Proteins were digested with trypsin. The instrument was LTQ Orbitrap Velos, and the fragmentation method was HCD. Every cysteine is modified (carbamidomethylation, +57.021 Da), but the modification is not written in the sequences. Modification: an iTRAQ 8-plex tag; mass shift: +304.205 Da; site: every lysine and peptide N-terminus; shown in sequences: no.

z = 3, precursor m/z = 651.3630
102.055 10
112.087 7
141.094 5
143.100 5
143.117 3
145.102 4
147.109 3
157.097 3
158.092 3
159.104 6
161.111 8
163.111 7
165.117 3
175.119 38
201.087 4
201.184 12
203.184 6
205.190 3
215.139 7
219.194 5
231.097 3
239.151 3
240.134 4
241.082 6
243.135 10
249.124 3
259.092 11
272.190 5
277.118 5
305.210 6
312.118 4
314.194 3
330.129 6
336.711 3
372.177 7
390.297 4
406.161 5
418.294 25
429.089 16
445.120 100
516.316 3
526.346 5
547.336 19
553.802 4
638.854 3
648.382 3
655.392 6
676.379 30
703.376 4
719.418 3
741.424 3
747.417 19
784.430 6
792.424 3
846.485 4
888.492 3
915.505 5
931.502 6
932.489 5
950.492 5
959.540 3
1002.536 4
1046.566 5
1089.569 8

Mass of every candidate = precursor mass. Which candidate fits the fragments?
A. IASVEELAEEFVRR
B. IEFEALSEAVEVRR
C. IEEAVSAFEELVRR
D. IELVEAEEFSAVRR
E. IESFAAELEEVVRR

C: IEEAVSAFEELVRR.

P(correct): 0.99
Peak labels:
175.12 y1
676.38 b3
418.29 b1
747.42 b4
547.34 b2
102.06 immonium E
1089.57 y9-NH3
372.18 int. EEL
112.09 immonium R-NH3
305.21 intact tag
330.13 int. EEA
784.43 y6-NH3
931.50 y7-NH3
655.39 y5-NH3
526.35 y4-NH3
272.19 y4++
915.51 b6-H2O
406.16 int. FEE
312.12 int. EEA-H2O
703.38 y12++
846.49 b5
390.30 a1
553.80 y9++
1002.54 y8-NH3
314.19 y2-NH3
158.09 y1-NH3
336.71 y5++
638.85 y11++
648.38 a3
719.42 a4